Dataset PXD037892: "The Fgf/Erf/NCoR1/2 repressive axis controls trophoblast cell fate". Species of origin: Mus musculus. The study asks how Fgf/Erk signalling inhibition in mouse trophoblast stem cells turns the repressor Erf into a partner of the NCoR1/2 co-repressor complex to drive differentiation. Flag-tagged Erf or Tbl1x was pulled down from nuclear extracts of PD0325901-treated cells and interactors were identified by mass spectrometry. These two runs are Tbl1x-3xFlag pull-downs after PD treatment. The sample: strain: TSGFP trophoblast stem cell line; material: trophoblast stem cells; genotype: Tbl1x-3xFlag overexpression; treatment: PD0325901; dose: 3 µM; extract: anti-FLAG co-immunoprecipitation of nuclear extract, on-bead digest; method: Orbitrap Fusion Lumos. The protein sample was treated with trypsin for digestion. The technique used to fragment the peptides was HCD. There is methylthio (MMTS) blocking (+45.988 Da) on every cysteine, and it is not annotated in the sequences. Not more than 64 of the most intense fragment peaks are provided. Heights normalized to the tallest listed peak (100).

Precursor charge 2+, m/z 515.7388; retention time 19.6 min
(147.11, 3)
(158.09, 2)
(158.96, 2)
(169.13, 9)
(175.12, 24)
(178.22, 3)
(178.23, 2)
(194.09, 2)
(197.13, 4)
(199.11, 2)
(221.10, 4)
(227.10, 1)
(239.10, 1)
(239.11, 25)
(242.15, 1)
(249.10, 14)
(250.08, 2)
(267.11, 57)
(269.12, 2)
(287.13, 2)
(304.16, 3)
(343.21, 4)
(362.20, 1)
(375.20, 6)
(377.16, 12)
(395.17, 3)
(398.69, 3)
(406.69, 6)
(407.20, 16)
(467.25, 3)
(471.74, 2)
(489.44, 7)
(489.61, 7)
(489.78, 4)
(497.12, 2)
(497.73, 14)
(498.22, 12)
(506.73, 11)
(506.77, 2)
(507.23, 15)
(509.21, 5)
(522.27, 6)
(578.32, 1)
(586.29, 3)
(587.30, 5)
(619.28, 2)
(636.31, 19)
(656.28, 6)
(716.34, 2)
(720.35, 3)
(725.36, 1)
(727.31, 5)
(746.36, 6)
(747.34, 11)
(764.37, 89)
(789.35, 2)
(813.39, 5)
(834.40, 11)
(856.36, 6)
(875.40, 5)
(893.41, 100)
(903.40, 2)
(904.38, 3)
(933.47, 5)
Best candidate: HEQNFAER 99%
Mods: none
Formula: C43H63N15O15
Calculated mass: 1029.4628 Da
Error: +0.2 ppm
Bonds covered: 7 of 7
Species: Mus musculus
Precursor neutral mass: 1029.463 Da
Residues whose order the peaks leave open: none
Fragment ions: y1 = 175.12, y2 = 304.16, y3 = 375.20, y4 = 522.27, y5 = 636.31, y6 = 764.37, y7 = 893.41, b2 = 267.11, b3 = 395.17, b4 = 509.21, b5 = 656.28, b6 = 727.31, b7 = 856.36, y1-NH3 = 158.09, y2-NH3 = 287.13, y5-NH3 = 619.28, y6-H2O = 746.36, y6-NH3 = 747.34, y7-H2O = 875.40, b2-H2O = 249.10, b3-H2O = 377.16, a2 = 239.11, precursor-H2O^2 = 506.73, precursor-NH3^2 = 507.23